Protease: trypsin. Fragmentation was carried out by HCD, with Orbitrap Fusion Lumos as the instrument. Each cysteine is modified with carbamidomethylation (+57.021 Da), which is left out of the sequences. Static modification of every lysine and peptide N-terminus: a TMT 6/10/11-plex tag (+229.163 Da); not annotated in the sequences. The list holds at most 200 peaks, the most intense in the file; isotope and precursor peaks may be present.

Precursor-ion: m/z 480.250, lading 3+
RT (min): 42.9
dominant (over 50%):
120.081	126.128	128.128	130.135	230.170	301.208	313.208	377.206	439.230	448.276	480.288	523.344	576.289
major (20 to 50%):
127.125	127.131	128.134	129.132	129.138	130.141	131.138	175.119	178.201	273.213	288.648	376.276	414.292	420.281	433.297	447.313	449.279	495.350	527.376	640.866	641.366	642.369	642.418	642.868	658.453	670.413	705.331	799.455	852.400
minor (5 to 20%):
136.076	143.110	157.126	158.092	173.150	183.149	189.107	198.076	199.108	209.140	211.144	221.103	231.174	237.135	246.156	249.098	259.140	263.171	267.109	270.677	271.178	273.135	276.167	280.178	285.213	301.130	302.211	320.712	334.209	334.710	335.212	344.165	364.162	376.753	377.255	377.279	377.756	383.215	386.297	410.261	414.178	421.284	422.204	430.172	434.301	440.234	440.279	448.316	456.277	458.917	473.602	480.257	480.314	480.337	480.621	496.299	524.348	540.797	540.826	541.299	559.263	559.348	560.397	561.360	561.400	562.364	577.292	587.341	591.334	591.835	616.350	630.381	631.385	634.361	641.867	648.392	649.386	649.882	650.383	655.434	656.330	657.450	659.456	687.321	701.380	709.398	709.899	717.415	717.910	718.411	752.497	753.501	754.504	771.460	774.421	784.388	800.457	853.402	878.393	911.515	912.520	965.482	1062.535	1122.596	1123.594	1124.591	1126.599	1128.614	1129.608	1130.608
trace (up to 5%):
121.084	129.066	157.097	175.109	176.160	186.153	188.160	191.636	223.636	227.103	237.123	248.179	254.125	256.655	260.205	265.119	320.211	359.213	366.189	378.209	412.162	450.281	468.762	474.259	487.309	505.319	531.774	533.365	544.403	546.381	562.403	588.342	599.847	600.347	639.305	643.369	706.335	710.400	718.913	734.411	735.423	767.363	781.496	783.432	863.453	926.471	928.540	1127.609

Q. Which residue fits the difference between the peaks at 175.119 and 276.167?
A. The step is 101.048; threonine (T) has residue mass 101.048 and matches it.

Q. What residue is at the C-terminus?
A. That is arginine (R).

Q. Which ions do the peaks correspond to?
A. y1 = 175.119 | y2 = 276.167 | y3 = 439.230 | y4 = 576.289 | y4^2 = 288.648 | y5 = 705.331 | y6 = 852.400 | y7 = 965.482 | y8 = 1062.535 | y8^2 = 531.774 | b1 = 377.206 | b2 = 474.259 | b3 = 587.341 | b4 = 734.411 | b5 = 863.453 | y1-17 = 158.092 | y2-17 = 259.140 | y3-17 = 422.204 | y4-17 = 559.263 | y5-18 = 687.321 | y5-18^2 = 344.165 | b2-64 = 410.261 | b3-64 = 523.344 | b4-64 = 670.413 | b5-64 = 799.455 | a3 = 559.348 | parent-64^3 = 458.917 | EHY-18 internal = 412.162 | FEH internal = 414.178 | EHY internal = 430.172 | imm. F = 120.081 | imm. Y = 136.076 | whole tag = 230.170 | reporter ion = 126.128 | reporter ion = 127.125 | reporter ion = 127.131 | reporter ion = 128.128 | reporter ion = 128.134 | reporter ion = 129.132 | reporter ion = 129.138 | reporter ion = 130.135 | reporter ion = 130.141 | reporter ion = 131.138 | imm. F isotope = 121.084 | whole tag isotope = 231.174 | y3 isotope = 440.234 | b3-64 isotope = 524.348 | y4 isotope = 577.292 | b3 isotope = 588.342 | y5 isotope = 706.335 | b5-64 isotope = 800.457 | y6 isotope = 853.402

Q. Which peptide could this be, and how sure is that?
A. {"M[Oxidation]PLFEHYTR": "almost certain, 99%"}

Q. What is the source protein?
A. Cytosol aminopeptidase (Lap3, Q9CPY7), residues 432 to 440.

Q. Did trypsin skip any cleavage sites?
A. No missed sites.

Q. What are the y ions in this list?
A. y1, y2, y3, y4, y5, y6, y7 and y8.